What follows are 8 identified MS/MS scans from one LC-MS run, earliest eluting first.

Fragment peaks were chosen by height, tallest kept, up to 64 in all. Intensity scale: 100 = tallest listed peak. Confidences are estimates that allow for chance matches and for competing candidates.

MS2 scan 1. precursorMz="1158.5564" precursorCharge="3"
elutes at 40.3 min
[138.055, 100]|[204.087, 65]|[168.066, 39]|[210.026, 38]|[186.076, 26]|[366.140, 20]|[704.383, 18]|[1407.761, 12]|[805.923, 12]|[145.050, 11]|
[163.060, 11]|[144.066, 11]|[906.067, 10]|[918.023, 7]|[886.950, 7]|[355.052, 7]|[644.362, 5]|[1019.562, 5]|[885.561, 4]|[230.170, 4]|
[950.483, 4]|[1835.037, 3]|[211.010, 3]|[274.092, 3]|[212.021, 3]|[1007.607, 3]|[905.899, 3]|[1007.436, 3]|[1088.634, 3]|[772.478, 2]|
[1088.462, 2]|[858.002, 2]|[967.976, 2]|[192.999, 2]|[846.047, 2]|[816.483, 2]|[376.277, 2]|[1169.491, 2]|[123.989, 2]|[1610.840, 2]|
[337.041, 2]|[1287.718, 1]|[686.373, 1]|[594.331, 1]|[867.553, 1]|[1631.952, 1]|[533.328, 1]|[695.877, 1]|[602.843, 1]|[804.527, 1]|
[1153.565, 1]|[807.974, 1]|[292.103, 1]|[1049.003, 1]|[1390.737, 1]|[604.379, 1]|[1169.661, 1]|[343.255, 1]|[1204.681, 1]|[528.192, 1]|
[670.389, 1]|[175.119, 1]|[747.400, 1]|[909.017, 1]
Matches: {"[+229.1629]-LVTQTIPC[+57.0215]NK[+229.1629] plus an N-glycan near 1841 Da; its composition is open, taking the precursor as the M+1 isotope peak": 0.90}
Observed mass: 3472.647 Da
Peak labels:
- 138.06: oxonium HexNAc fragment
- 144.07: oxonium HexNAc fragment
- 168.07: oxonium HexNAc-2H2O
- 186.08: oxonium HexNAc-H2O
- 204.09: oxonium HexNAc
- 230.17: whole tag
- 274.09: oxonium NeuAc-H2O
- 292.10: oxonium NeuAc
- 343.26: b1
- 366.14: oxonium HexHexNAc
- 376.28: y1
- 528.19: oxonium Hex2HexNAc
- 747.40: y4
- 772.48: b5
- 816.48: Y0++
- 867.55: b6-H2O
- 885.56: b6
- 918.02: Y1++
- 1019.56: Y2++
- 1631.95: Y0
- 1835.04: Y1

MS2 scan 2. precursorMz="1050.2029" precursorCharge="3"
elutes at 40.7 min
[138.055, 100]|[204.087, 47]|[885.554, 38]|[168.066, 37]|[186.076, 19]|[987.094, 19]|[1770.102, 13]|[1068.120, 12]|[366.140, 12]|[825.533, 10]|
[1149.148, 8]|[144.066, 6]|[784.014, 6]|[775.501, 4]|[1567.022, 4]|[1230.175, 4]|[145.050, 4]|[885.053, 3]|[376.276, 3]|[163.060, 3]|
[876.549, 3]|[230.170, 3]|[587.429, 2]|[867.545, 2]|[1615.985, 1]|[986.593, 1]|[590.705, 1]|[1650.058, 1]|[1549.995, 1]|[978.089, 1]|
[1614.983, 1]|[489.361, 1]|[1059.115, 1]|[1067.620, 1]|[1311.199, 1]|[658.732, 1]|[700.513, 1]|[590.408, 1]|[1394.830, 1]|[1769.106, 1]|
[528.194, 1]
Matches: {"[+229.1629]-K[+229.1629]LN[+1581.5551]YTLK[+229.1629]": 0.90}
Share of listed intensity explained: 89%
Backbone bonds with an ion: 5 of 6
Protein's organism: Mus musculus
Observed mass: 3147.587 Da
Peak labels:
- 138.06: oxonium HexNAc fragment
- 144.07: oxonium HexNAc fragment
- 168.07: oxonium HexNAc-2H2O
- 186.08: oxonium HexNAc-H2O
- 204.09: oxonium HexNAc
- 230.17: whole tag
- 366.14: oxonium HexHexNAc
- 376.28: y1
- 489.36: y2
- 528.19: oxonium Hex2HexNAc
- 587.43: b1
- 590.41: y3
- 590.71: Y1+++
- 700.51: b2
- 784.01: Y0++
- 885.55: Y1++
- 987.09: Y2++
- 1068.12: Y3++
- 1149.15: Y4++
- 1230.18: Y5++
- 1567.02: Y0
- 1770.10: Y1

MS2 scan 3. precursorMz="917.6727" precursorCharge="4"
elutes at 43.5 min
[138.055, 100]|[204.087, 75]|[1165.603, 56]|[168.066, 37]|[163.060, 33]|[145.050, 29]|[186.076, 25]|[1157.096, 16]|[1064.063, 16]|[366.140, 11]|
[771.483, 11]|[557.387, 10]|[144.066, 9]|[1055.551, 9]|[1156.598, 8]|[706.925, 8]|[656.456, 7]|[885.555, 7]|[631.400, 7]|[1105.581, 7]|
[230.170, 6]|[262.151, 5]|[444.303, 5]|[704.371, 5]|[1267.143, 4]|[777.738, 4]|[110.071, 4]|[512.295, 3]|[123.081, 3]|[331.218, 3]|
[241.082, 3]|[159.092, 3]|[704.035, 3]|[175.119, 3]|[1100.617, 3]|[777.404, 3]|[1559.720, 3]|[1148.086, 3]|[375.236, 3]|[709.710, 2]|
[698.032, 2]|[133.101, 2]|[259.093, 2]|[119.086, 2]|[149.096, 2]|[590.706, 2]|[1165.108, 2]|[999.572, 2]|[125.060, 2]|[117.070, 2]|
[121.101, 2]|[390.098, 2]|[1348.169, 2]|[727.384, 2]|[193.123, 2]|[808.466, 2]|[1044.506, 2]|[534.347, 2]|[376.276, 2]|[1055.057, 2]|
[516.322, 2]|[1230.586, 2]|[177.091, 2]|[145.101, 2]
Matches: {"[+229.1629]-TILVDNNTWNNTHISR, glycosylated (about 1541 Da of glycan, composition uncertain)": 0.90}
Observed mass: 3666.662 Da
Peak labels:
- 110.07: imm(H)
- 138.06: oxonium HexNAc fragment
- 144.07: oxonium HexNAc fragment
- 159.09: imm(W)
- 168.07: oxonium HexNAc-2H2O
- 175.12: y1
- 186.08: oxonium HexNAc-H2O
- 204.09: oxonium HexNAc
- 230.17: whole tag
- 262.15: y2
- 331.22: b1
- 366.14: oxonium HexHexNAc
- 375.24: y3
- 444.30: b2
- 512.30: y4
- 557.39: b3
- 656.46: b4
- 709.71: Y0+++
- 727.38: y6
- 771.48: b5
- 777.40: Y1+++
- 777.74: Y1+++ 13C
- 999.57: b7
- 1064.06: Y0++
- 1100.62: b8
- 1165.60: Y1++
- 1267.14: Y2++
- 1348.17: Y3++

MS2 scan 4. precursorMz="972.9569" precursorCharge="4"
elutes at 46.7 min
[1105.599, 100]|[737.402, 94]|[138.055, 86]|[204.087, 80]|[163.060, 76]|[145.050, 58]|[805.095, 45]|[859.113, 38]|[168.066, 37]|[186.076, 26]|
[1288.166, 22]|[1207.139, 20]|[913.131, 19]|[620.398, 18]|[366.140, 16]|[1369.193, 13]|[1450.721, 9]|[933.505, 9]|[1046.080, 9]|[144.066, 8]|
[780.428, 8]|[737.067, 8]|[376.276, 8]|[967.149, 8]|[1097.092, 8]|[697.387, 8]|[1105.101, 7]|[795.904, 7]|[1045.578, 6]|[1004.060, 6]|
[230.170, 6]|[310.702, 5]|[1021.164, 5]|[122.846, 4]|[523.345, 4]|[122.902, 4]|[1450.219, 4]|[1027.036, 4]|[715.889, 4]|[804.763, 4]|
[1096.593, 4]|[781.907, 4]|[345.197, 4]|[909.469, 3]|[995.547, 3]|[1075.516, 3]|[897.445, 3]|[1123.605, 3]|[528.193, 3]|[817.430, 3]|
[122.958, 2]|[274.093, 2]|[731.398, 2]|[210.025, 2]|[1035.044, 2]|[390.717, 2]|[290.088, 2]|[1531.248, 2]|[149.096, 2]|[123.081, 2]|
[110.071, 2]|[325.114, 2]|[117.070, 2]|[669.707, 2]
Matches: {"[+229.1629]-DIGRNVTIEC[+57.0215]PFK[+229.1629] with an N-glycan of about 1882 Da, composition not settled": 0.90}
Observed mass: 3887.798 Da
Peak labels:
- 138.06: oxonium HexNAc fragment
- 144.07: oxonium HexNAc fragment
- 168.07: oxonium HexNAc-2H2O
- 186.08: oxonium HexNAc-H2O
- 204.09: oxonium HexNAc
- 230.17: whole tag
- 274.09: oxonium NeuAc-H2O
- 310.70: y3++
- 345.20: b1
- 366.14: oxonium HexHexNAc
- 376.28: y1
- 390.72: y4++
- 523.35: y2
- 528.19: oxonium Hex2HexNAc
- 620.40: y3
- 669.71: Y0+++
- 737.40: Y1+++
- 780.43: y4
- 805.10: Y2+++
- 859.11: Y3+++
- 909.47: y5
- 913.13: Y4+++
- 967.15: Y5+++
- 1004.06: Y0++
- 1105.60: y7-H2O
- 1123.61: y7
- 1207.14: Y2++
- 1288.17: Y3++
- 1369.19: Y4++
- 1450.22: Y5++
- 1450.72: Y5++ 13C

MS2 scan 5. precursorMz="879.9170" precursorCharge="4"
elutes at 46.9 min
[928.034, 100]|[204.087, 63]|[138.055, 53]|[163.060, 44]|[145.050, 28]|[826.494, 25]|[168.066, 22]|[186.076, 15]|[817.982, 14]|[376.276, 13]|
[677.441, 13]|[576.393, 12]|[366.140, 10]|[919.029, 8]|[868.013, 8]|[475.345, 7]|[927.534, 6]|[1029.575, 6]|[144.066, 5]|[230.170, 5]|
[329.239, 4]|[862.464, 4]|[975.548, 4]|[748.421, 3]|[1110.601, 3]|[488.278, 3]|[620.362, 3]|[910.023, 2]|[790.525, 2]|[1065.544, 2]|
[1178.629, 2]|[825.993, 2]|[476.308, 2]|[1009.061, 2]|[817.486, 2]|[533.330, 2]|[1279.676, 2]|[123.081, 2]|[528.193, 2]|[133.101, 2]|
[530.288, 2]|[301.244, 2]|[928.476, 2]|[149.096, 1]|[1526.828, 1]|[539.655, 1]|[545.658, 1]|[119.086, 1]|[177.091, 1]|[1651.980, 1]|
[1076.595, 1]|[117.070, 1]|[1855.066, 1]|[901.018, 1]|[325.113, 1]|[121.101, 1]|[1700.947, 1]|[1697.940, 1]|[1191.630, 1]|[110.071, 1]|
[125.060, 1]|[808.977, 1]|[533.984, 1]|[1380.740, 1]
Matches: {"[+229.1629]-VFGSQNLTTVK[+229.1629] with an N-glycan of about 1865 Da, composition not settled": 0.90}
Observed mass: 3515.639 Da
Peak labels:
- 138.06: oxonium HexNAc fragment
- 144.07: oxonium HexNAc fragment
- 168.07: oxonium HexNAc-2H2O
- 186.08: oxonium HexNAc-H2O
- 204.09: oxonium HexNAc
- 230.17: whole tag
- 301.24: a1
- 329.24: b1
- 366.14: oxonium HexHexNAc
- 376.28: y1
- 475.35: y2
- 476.31: b2
- 528.19: oxonium Hex2HexNAc
- 533.33: b3
- 576.39: y3
- 620.36: b4
- 677.44: y4
- 748.42: b5
- 790.53: y5
- 826.49: Y0++
- 862.46: b6
- 928.03: Y1++
- 975.55: b7
- 1029.58: Y2++
- 1076.60: b8
- 1110.60: Y3++
- 1191.63: Y4++
- 1651.98: Y0
- 1855.07: Y1

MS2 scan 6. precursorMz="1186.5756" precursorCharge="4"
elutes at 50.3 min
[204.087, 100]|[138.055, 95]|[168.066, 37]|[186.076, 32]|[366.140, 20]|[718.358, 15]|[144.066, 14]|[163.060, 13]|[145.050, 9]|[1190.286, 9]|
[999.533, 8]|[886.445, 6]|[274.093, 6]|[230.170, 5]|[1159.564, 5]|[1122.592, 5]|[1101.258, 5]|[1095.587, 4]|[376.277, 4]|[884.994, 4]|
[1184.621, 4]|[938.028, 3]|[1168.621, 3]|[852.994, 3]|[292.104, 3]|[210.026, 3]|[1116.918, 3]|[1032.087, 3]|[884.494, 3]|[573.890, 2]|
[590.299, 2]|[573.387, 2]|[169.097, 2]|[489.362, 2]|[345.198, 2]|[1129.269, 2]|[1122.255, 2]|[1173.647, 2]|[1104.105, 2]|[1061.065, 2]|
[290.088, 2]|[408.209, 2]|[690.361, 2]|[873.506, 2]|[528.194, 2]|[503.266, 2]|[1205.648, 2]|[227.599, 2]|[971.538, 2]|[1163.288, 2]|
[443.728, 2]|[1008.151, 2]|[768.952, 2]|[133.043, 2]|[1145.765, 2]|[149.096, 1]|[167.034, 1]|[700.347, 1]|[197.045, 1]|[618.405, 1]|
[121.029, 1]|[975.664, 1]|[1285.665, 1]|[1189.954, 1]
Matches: {"[+229.1629]-DGTSQPAIC[+57.0215]PQNVTMNM[+15.9949]EGLK[+229.1629]ELK[+229.1629] plus an N-glycan near 1379 Da; its composition is open": 0.90}
Observed mass: 4742.273 Da
Peak labels:
- 133.04: imm(C(cam))
- 138.06: oxonium HexNAc fragment
- 144.07: oxonium HexNAc fragment
- 168.07: oxonium HexNAc-2H2O
- 169.10: internal-PA
- 186.08: oxonium HexNAc-H2O
- 204.09: oxonium HexNAc
- 230.17: whole tag
- 345.20: b1
- 366.14: oxonium HexHexNAc
- 376.28: y1
- 489.36: y2
- 503.27: b3
- 528.19: oxonium Hex2HexNAc
- 573.39: y6++
- 573.89: y6++ 13C
- 590.30: b4
- 618.41: y3
- 690.36: a5
- 700.35: b5-H2O
- 718.36: b5
- 884.49: y11++
- 884.99: y11++ 13C
- 886.45: b7
- 971.54: a8
- 975.66: y4
- 999.53: b8
- 1122.26: Y0+++
- 1122.59: Y0+++ 13C
- 1145.77: y6
- 1159.56: b9
- 1189.95: Y1+++

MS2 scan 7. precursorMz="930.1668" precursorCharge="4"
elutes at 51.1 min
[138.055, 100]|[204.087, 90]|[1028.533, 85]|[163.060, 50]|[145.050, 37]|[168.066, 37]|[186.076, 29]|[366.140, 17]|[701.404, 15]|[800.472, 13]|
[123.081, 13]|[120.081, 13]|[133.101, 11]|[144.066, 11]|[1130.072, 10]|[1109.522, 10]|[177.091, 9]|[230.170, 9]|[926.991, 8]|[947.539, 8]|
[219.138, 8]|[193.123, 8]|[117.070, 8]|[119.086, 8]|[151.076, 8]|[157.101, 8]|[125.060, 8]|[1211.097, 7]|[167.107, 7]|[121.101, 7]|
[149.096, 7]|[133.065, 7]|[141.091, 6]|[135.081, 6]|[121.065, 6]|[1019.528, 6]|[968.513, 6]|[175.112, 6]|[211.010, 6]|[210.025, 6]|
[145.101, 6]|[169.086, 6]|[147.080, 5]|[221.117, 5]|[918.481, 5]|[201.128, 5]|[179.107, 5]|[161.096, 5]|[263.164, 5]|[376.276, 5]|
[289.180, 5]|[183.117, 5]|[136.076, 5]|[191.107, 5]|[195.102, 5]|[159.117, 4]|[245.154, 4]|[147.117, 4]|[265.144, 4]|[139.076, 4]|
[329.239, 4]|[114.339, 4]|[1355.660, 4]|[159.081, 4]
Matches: {"[+229.1629]-VGVTDVFPNGTQFSR plus an N-glycan near 1865 Da; its composition is open": 0.90}
Observed mass: 3716.638 Da
Peak labels:
- 120.08: imm(F)
- 138.06: oxonium HexNAc fragment
- 144.07: oxonium HexNAc fragment
- 168.07: oxonium HexNAc-2H2O
- 186.08: oxonium HexNAc-H2O
- 204.09: oxonium HexNAc
- 230.17: whole tag
- 329.24: b1
- 366.14: oxonium HexHexNAc
- 701.40: b5
- 800.47: b6
- 926.99: Y0++
- 947.54: b7
- 1028.53: Y1++
- 1130.07: Y2++
- 1211.10: Y3++

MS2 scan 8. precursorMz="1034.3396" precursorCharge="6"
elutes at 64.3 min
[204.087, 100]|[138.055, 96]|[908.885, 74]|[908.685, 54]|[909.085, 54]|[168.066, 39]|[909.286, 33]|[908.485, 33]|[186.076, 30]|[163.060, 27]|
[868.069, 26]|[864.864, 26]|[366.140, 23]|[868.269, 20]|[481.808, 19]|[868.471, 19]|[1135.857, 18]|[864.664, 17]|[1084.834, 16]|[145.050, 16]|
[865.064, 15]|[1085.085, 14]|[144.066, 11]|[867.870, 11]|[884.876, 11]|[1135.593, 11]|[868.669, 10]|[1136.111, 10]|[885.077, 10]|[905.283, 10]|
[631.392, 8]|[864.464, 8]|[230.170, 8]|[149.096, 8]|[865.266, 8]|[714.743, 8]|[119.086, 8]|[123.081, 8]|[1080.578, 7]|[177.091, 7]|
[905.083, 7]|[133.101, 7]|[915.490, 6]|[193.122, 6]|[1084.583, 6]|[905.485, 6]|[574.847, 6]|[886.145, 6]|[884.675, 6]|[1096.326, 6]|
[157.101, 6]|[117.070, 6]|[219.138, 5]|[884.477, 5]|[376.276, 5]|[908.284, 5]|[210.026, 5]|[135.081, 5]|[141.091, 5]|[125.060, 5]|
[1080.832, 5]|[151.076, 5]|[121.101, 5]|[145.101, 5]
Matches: {"[+229.1629]-FK[+229.1629]LDWLGNC[+57.0215]SGLNDDSYGYREGK[+229.1629]PC[+57.0215]IIIK[+229.1629] with an N-glycan of about 1865 Da, composition not settled, taking the precursor as the M+1 isotope peak": 0.90}
Observed mass: 6199.994 Da
Peak labels:
- 138.06: oxonium HexNAc fragment
- 144.07: oxonium HexNAc fragment
- 168.07: oxonium HexNAc-2H2O
- 186.08: oxonium HexNAc-H2O
- 204.09: oxonium HexNAc
- 230.17: whole tag
- 366.14: oxonium HexHexNAc
- 376.28: y1
- 481.81: b4++
- 574.85: b5++
- 631.39: b6++
- 714.74: y14+++
- 867.87: Y0^5
- 868.07: Y0^5 13C
- 868.27: Y0^5 13C2
- 868.47: Y0^5 13C3
- 886.15: y19+++
- 908.49: Y1^5
- 908.69: Y1^5 13C
- 908.89: Y1^5 13C2
- 909.09: Y1^5 13C3
- 1084.58: Y0++++
- 1084.83: Y0++++ 13C
- 1085.09: Y0++++ 13C2

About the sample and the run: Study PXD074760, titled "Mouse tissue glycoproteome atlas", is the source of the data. Material from Mus musculus was analysed. RIPA lysis, acetone precipitation, reduction/alkylation, trypsin digestion, TMT11plex labelling per tissue (5 male, 5 female, pooled reference), ZIC-HILIC glycopeptide enrichment; nanoLC on Aurora column, Orbitrap Exploris 240, positive DDA, stepped HCD for glycopeptides. Sample conditions: strain: C57BL/6N; material: small intestine; extract: glycopeptide enriched (ZIC-HILIC); sex: 5 male and 5 female mice plus pooled reference in one TMT set. Protein digestion was performed with trypsin. Fragmentation: HCD; instrument: Orbitrap Exploris 240.